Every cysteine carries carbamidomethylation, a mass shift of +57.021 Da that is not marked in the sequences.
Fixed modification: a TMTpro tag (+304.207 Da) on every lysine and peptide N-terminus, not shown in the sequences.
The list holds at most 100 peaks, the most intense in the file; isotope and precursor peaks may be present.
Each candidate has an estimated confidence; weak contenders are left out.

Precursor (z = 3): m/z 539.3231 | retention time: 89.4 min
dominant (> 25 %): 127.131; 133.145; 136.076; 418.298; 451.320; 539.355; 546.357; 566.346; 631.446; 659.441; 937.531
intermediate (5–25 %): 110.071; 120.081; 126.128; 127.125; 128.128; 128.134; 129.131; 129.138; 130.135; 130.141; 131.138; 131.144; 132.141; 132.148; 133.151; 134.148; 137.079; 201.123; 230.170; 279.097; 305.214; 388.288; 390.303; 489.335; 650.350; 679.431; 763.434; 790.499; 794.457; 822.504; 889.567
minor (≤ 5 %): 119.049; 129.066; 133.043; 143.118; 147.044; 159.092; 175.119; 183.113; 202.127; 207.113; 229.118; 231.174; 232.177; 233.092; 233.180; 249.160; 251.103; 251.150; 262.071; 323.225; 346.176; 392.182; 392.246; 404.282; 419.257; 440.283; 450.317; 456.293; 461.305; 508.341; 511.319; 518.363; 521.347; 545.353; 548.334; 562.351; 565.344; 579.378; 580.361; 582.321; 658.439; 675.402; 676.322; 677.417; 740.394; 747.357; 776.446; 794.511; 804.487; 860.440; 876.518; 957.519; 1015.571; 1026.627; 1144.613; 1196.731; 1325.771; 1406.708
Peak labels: y1 +K 451.320, y2 +D 566.346, y3 +L 679.431, y4 +D 794.457, y5 +Y 957.519, b1 +I 418.298, b2 +A 489.335, b3 +G 546.357, b4 +L 659.441, b5 +Y 822.504, b6 +D 937.531, y2-H2O 548.334, y4-H2O 776.446, b5-H2O 804.487, a1 390.303, a3 518.363, a4 631.446, a5 794.511, internal AG 129.066, internal DL-CO 201.123, internal DL 229.118, internal YD-CO 251.103, internal YD 279.097, internal LYD 392.182, imm Y 136.076, tag ion 305.214, reporter ion 126.128, reporter ion 127.125, reporter ion 127.131, reporter ion 128.128, reporter ion 128.134, reporter ion 129.131, reporter ion 129.138, reporter ion 130.135, reporter ion 130.141, reporter ion 131.138, reporter ion 131.144, reporter ion 132.141, reporter ion 132.148, reporter ion 133.145, reporter ion 133.151, reporter ion 134.148, imm Y M+1 137.079, internal DL-CO M+1 202.127
Candidate sequences:
#1 IAGLYDLDK (confidence 99%)
Mods: only the fixed ones; Formula: C62[13C]14H124N12[15N]4O21; Error: -0.2 ppm; Backbone bonds with an ion: 8 of 8; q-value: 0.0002; Taxon: Rattus norvegicus; Measured neutral mass: 1614.947 Da
Probably co-isolated: VMDLICEK, 3+, precursor 539.31. Ions: y2 580.361, b3 650.350, y3 740.394, b4 763.434, b5 876.518

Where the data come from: Taxonomy: Rattus norvegicus. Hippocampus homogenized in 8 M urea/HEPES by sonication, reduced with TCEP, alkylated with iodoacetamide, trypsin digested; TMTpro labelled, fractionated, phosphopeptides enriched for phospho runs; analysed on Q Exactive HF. Experimental condition: material: hippocampus; time: young adult (8 weeks old at start); tmt mix: ethanol gavage and water gavage rats; fraction: 8. For digestion, trypsin was used. The instrument used was Q Exactive HF.